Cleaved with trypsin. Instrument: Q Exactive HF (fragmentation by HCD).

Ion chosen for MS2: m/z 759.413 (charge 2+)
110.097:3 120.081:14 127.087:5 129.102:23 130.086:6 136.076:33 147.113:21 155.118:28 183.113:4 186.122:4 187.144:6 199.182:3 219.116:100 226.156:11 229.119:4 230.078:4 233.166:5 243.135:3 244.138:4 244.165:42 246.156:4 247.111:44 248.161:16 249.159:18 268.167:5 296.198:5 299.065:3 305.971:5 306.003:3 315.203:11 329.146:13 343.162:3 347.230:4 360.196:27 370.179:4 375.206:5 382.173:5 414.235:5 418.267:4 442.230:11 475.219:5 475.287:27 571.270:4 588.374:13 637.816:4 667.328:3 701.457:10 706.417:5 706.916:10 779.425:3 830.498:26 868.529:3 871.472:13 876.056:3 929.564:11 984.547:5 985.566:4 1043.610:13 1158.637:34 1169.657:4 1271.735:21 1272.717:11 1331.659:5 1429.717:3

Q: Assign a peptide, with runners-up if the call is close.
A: {"M[Oxidation]VIDNVELLGAVTK": "99%"}

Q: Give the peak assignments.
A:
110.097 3 unassigned
120.081 14 unassigned
127.087 5 unassigned
129.102 23 y1-H2O
130.086 6 y1-NH3
136.076 33 unassigned
147.113 21 y1
155.118 28 unassigned
183.113 4 b2-CH4SO
186.122 4 unassigned
187.144 6 unassigned
199.182 3 unassigned
219.116 100 a2
226.156 11 unassigned
229.119 4 internal ID
230.078 4 internal DN
233.166 5 unassigned
243.135 3 internal EL
244.138 4 unassigned
244.165 42 unassigned
246.156 4 unassigned
247.111 44 b2
248.161 16 y2
249.159 18 unassigned
268.167 5 unassigned
296.198 5 b3-CH4SO
299.065 3 unassigned
305.971 5 unassigned
306.003 3 unassigned
315.203 11 unassigned
329.146 13 internal DNV
343.162 3 internal IDN
347.230 4 y3
360.196 27 b3
370.179 4 unassigned
375.206 5 unassigned
382.173 5 unassigned
414.235 5 unassigned
418.267 4 y4
442.230 11 internal VIDN
475.219 5 b4
475.287 27 y5
571.270 4 unassigned
588.374 13 y6
637.816 4 unassigned
667.328 3 unassigned
701.457 10 y7
706.417 5 unassigned
706.916 10 unassigned
779.425 3 unassigned
830.498 26 y8
868.529 3 unassigned
871.472 13 unassigned
876.056 3 unassigned
929.564 11 y9
984.547 5 unassigned
985.566 4 unassigned
1043.610 13 y10
1158.637 34 y11
1169.657 4 unassigned
1271.735 21 unassigned
1272.717 11 unassigned
1331.659 5 unassigned
1429.717 3 unassigned

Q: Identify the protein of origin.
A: Stage 0 sporulation protein A homolog (spo0A, P52938), residues 188 to 201 (other genes whose proteins hold it: 1).